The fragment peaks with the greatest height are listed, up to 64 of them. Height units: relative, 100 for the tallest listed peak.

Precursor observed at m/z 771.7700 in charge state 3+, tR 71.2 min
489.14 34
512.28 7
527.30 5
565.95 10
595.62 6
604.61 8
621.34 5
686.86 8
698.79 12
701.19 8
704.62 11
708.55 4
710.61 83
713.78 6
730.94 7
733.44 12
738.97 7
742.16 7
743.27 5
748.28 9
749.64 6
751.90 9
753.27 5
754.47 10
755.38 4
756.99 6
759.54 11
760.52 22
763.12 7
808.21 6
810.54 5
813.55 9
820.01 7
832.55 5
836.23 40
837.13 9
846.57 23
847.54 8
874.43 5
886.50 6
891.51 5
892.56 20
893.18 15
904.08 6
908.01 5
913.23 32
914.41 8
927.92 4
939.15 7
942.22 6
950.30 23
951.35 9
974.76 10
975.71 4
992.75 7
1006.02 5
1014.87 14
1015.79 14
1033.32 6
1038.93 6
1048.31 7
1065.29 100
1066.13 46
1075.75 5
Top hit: AITEDLGIKLEGVKIEDLGTAK
Reliability: 0.99
PTMs: none; Molecular formula: C102H177N25O35; Share of listed intensity explained: 48%; Bond coverage: 12 of 21
What each peak is: 733.44 [y7], 846.57 [y8], 974.76 [y9], 565.95 [y11²⁺], 836.23 [y16²⁺], 892.56 [y17²⁺], 950.30 [y18²⁺], 1014.87 [y19²⁺], 1065.29 [y20²⁺], 710.61 [y20³⁺], 748.28 [y21³⁺], 813.55 [b8], 913.23 [b17²⁺], 847.54 [y8 isotope], 975.71 [y9 isotope]

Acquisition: The analysed material came from Granulicella sp. Cells bead-beaten in TE buffer, cytosolic proteins separated by SDS-PAGE, lanes cut into 10 slices, in-gel trypsin digestion; EASY-nLC II 76 min gradient, LTQ Orbitrap Velos, data-dependent top-20 CID, positive mode. Experimental condition: strain: WH15; genome: CP042596; material: cells (cytosolic protein extract); time: day 4 of growth; medium: PSYL5 medium. For digestion, trypsin was used. Instrument and fragmentation method: LTQ Orbitrap Velos, CID. Fragments were measured at unit resolution, so match them within 0.5 m/z.